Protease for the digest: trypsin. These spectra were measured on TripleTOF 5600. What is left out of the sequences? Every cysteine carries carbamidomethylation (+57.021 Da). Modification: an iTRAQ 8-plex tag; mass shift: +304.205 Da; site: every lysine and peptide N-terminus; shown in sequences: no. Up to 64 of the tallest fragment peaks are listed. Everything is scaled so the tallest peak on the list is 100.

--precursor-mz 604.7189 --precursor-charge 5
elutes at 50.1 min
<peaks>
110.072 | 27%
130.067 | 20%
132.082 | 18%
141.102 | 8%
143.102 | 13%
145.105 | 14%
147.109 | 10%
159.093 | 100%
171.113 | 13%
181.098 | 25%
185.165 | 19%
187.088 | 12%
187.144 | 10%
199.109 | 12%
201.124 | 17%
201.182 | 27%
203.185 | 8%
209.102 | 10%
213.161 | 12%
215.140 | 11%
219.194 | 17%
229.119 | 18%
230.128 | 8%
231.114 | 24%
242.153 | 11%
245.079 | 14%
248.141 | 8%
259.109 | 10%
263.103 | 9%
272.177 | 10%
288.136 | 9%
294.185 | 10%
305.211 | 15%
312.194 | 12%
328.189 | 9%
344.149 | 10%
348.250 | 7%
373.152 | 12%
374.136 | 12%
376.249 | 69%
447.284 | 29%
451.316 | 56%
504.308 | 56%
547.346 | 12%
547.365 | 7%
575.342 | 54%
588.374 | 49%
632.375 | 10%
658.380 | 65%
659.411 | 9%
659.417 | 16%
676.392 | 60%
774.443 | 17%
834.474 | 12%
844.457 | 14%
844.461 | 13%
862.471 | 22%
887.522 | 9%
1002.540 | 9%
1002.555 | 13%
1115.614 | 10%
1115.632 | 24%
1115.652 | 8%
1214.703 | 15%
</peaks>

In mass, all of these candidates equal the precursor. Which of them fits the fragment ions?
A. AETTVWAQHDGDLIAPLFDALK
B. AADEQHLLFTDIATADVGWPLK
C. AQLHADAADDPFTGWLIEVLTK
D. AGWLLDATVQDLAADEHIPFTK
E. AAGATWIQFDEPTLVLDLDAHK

Candidate E: AAGATWIQFDEPTLVLDLDAHK.

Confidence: near certain
Marked peaks: 110.072 [immonium H]; 159.093 [immonium W]; 171.113 [int PT-28]; 181.098 [int PT-18]; 185.165 [int LV-28]; 187.144 [int TL-28]; 199.109 [int PT]; 201.124 [int LD-28]; 209.102 [int AH]; 213.161 [int LV]; 215.140 [int TL]; 229.119 [int LD]; 263.103 [int FD]; 288.136 [int TW]; 305.211 [tag ion]; 328.189 [int VLD]; 348.250 [a1]; 376.249 [b1]; 447.284 [b2]; 451.316 [y1]; 504.308 [b3]; 547.346 [a4]; 575.342 [b4]; 588.374 [y2]; 658.380 [b5-18]; 659.417 [y3]; 676.392 [b5]; 774.443 [y4]; 834.474 [a6]; 844.461 [b6-18]; 862.471 [b6]; 887.522 [y5]; 1002.555 [y6]; 1115.632 [y7]; 1214.703 [y8]